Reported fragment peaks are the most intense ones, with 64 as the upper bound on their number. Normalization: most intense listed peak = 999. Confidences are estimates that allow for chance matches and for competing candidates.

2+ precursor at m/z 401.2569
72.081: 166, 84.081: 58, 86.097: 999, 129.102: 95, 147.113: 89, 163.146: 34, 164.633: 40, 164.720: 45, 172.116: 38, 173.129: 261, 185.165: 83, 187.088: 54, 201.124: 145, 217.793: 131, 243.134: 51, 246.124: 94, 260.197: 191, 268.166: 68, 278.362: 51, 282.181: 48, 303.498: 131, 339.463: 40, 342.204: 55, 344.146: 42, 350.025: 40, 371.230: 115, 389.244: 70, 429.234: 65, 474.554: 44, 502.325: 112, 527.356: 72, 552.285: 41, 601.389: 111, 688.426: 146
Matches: {"LSVIELK": "99%"}
Mods: none
Monoisotopic mass: 800.5008 Da
Bond coverage: 6 of 6
Organism: Drosophila melanogaster
Residues the ladder does not order: none
Identified fragments:
72.081: 166 immonium V, 84.081: 58 immonium K-NH3, 86.097: 999 immonium L/I, 129.102: 95 y1-H2O, 147.113: 89 y1, 163.146: 34 unassigned, 164.633: 40 unassigned, 164.720: 45 unassigned, 172.116: 38 unassigned, 173.129: 261 a2, 185.165: 83 unassigned, 187.088: 54 unassigned, 201.124: 145 b2, 217.793: 131 unassigned, 243.134: 51 int(IE), 246.124: 94 unassigned, 260.197: 191 y2, 268.166: 68 unassigned, 278.362: 51 unassigned, 282.181: 48 b3-H2O, 303.498: 131 unassigned, 339.463: 40 unassigned, 342.204: 55 int(VIE), 344.146: 42 unassigned, 350.025: 40 unassigned, 371.230: 115 y3-H2O, 389.244: 70 y3, 429.234: 65 int(SVIE), 474.554: 44 unassigned, 502.325: 112 y4, 527.356: 72 unassigned, 552.285: 41 unassigned, 601.389: 111 y5, 688.426: 146 y6

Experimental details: Species: Drosophila melanogaster. Experimental condition: material: cultured cells; medium: Schneider's Drosophila medium; time: 48 h. Digestion: trypsin. Instrument and fragmentation method: Q Exactive HF, HCD.